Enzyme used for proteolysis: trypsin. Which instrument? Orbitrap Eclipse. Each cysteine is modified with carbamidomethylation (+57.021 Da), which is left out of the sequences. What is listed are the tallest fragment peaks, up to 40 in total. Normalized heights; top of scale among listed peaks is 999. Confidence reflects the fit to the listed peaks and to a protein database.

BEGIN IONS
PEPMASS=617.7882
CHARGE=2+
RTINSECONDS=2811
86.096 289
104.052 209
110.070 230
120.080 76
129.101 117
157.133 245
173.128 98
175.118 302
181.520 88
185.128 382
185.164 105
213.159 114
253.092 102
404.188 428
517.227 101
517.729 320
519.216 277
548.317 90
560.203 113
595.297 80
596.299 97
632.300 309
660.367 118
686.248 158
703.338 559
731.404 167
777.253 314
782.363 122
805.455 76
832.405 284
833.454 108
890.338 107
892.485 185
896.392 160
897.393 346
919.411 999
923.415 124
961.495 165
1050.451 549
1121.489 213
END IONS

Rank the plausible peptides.
* LAMSEALDGGDR (prob. 0.99)

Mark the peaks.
{"y1 +R": 175.118, "y4 +GGD": 404.188, "y5 +D": 519.216, "y6 +L": 632.300, "y7 +A": 703.338, "y9 +SE": 919.411, "y10 +M": 1050.451, "y11 +A": 1121.489, "b2 +LA": 185.128, "a2": 157.133, "L/I immonium": 86.096, "M immonium": 104.052}